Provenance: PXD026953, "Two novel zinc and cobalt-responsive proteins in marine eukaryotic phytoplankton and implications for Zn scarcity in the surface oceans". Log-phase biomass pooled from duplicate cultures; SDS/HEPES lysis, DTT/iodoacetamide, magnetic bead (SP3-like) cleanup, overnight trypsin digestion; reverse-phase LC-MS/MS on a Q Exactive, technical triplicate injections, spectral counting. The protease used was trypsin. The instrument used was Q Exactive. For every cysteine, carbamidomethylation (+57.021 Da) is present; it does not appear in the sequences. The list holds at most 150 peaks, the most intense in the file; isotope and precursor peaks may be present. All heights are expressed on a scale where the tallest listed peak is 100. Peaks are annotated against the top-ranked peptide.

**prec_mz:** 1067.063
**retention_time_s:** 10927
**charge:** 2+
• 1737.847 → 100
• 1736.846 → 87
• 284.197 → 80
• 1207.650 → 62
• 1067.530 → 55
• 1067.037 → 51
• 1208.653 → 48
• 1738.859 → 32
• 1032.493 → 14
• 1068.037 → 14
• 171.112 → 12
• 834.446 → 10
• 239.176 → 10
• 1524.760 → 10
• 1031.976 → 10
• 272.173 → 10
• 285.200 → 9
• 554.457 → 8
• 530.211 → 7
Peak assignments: 272.173 -> y2 +PR; 834.446 -> y7; 1207.650 -> y10 +PIY; 1524.760 -> y13 +STE; 1736.846 -> y15 +PD; 171.112 -> b2 +GI; 284.197 -> b3 +I; 530.211 -> internal-PDSTE; 285.200 -> b3 iso1; 1208.653 -> y10 iso1; 1737.847 -> y15 iso1; 1738.859 -> y15 iso2
Interpretation: GIILPDSTEPIYGTQYLPR
Estimated probability: 90%
Molecular formula: C98H153N23O30
Bond coverage: 7 of 18
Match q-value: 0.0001
Protein match: assimilatory sulfite reductase (ferredoxin) (THAPSDRAFT_270365, B8BZI8)
Location: 302-320
Neutral mass: 2132.111 Da
Residues the ladder does not order: G1-I2, P5-D6, S7-E9, P10-Y12, G13-L17, P18-R19